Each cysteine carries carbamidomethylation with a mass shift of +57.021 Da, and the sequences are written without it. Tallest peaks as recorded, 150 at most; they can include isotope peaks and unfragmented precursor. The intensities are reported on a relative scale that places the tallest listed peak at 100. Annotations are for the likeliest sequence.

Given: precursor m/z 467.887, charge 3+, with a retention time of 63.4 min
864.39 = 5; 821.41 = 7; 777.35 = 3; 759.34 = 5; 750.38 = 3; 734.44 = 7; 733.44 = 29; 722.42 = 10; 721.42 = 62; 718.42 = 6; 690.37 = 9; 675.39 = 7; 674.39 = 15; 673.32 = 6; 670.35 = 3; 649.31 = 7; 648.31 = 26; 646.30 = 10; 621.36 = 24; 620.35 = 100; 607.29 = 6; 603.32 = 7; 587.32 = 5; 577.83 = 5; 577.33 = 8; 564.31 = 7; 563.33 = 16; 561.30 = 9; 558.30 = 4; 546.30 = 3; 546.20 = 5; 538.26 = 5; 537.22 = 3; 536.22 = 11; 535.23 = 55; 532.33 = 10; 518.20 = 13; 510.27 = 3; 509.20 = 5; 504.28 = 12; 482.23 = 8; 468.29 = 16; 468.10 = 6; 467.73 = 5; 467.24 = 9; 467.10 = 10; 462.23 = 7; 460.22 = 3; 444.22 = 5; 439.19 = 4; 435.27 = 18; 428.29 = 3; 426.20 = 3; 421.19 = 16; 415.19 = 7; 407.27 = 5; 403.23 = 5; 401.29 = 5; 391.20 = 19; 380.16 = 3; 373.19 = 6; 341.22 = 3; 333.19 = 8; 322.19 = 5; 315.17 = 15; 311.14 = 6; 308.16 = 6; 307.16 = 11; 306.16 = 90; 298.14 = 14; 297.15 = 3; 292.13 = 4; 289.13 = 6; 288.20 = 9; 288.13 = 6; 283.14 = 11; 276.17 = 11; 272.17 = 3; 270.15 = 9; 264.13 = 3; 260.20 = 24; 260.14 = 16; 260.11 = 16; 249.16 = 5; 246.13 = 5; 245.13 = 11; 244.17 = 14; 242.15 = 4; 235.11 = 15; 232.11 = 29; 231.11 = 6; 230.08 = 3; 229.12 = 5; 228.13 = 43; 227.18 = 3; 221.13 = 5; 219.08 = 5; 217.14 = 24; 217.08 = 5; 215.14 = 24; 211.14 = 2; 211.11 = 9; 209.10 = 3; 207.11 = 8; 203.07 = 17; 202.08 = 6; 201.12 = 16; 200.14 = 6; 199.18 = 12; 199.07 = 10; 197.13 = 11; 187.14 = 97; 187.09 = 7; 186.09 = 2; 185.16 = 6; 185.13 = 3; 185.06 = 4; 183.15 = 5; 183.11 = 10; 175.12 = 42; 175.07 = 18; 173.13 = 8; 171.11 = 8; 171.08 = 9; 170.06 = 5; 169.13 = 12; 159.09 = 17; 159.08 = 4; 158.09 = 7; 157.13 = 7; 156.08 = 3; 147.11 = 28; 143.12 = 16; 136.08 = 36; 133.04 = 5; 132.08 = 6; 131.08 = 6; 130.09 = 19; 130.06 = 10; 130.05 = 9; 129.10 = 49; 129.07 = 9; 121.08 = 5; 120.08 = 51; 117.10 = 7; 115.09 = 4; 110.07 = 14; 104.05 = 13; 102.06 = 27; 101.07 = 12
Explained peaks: 175.12: y1+ +R, 306.16: y2+ +M, 421.19: y3+ +D, 535.23: y4+ +N, 648.31: y5+ +L, 777.35: y6+ +E, 864.39: y7+ +S, 228.13: b2+ +VQ, 391.20: b3+ +Y, 538.26: b4+ +F, 158.09: y1-NH3+, 289.13: y2-NH3+, 518.20: y4-NH3+, 759.34: y6-H2O+, 211.11: b2-NH3+, 373.19: b3-H2O+, 607.29: b5-H2O+, 200.14: a2+, 101.07: immonium Q, 102.06: immonium E, 104.05: immonium M, 120.08: immonium F, 136.08: immonium Y, 121.08: immonium F iso1, 307.16: y2+ iso1, 649.31: y5+ iso1
Possible identities:
1) VQYFSELNDMR - 0.99
Mods: none | Calculated mass: 1400.6395 Da | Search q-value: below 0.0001 | Neutral mass: 1400.639 Da | Residues the ladder does not order: V1-Q2

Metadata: Organism: Nasonia vitripennis. Digested with trypsin. Instrument for these spectra: Q Exactive HF.